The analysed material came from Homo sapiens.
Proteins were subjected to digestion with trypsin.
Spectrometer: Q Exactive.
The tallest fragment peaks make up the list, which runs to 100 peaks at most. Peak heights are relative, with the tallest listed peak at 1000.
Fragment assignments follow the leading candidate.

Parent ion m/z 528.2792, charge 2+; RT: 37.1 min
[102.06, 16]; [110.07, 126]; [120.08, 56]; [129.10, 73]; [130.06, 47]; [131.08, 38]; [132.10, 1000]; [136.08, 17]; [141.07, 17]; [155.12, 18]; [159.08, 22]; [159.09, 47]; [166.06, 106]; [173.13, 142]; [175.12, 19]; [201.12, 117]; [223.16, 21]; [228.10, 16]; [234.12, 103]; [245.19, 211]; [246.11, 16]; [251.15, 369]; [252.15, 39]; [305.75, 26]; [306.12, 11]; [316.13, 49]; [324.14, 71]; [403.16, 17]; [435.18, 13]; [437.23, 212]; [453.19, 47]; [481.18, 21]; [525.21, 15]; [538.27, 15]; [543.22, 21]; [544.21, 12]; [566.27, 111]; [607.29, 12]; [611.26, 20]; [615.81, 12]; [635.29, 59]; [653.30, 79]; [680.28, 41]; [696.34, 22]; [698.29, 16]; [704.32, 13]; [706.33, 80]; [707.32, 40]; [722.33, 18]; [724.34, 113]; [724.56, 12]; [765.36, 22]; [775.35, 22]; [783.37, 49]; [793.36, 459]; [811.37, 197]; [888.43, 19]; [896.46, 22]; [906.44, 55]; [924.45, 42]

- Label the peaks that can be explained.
  imm(E) at 102.06 | imm(H) at 110.07 | int. SA-CO at 131.08 | y1 at 132.10 | int. SA-H2O at 141.07 | int. SA at 159.08 | imm(W) at 159.09 | int. SL-CO at 173.13 | int. SL at 201.12 | a2 at 223.16 | int. SAS-H2O at 228.10 | y2 at 245.19 | int. SAS at 246.11 | b2 at 251.15 | int. WE at 316.13 | int. HW at 324.14 | int. WES at 403.16 | int. HWE-H2O at 435.18 | b3 at 437.23 | int. HWE at 453.19 | b4 at 566.27 | b5-H2O at 635.29 | b5 at 653.30 | b6-H2O at 706.33 | b6 at 724.34 | b7-H2O at 793.36 | b7 at 811.37 | a8 at 896.46 | b8-H2O at 906.44 | b8 at 924.45

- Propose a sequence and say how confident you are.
  IHWESASLL 99%